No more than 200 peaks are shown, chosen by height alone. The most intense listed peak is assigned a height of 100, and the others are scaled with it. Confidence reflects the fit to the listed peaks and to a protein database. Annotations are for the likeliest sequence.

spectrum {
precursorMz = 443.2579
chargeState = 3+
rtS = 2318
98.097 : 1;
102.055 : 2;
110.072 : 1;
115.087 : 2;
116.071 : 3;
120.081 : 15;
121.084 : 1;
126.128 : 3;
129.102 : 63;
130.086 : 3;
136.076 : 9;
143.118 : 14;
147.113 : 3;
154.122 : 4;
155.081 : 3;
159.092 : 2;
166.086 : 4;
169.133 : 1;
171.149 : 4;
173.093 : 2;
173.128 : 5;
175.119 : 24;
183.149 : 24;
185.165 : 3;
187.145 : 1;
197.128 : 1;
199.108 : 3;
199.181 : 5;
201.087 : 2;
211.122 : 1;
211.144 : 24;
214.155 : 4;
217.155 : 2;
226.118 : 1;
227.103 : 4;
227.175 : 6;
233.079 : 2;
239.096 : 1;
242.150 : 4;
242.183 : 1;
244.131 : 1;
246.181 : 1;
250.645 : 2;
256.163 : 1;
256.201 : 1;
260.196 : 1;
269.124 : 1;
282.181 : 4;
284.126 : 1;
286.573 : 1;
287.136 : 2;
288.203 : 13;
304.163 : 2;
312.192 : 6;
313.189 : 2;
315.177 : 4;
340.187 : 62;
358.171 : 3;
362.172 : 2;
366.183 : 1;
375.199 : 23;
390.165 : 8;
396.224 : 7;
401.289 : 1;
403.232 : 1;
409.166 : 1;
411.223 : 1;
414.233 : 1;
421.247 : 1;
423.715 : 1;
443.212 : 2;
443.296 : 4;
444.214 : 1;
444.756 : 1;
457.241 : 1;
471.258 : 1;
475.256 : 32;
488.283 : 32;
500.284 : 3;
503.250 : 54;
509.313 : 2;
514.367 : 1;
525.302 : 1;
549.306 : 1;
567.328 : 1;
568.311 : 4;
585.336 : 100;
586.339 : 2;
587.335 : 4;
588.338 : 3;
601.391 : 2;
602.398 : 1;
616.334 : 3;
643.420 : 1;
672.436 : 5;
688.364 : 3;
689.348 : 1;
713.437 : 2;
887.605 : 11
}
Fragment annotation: 143.118 [a1] | 175.119 [y1] | 214.155 [a2] | 242.150 [b2] | 250.645 [y4 2+] | 288.203 [y2] | 313.189 [b3] | 396.224 [b4-H2O] | 403.232 [y3] | 414.233 [b4] | 500.284 [y4] | 509.313 [b5-H2O] | 688.364 [y6]
Likeliest peptide: (cam)-IAATILTSPDLR
Assignment confidence: about even, 40%
Alternative assignments: none
Observed mass: 1326.752 Da

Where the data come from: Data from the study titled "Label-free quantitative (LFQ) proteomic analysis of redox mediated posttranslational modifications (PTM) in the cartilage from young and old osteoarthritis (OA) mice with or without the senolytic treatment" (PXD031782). Biological source: Mus musculus. Recorded for this sample: strain: C57BL/6; material: knee joint cartilage; health: osteoarthritis (anterior cruciate ligament transection). Digested with trypsin. The peptides were measured on Q Exactive HF.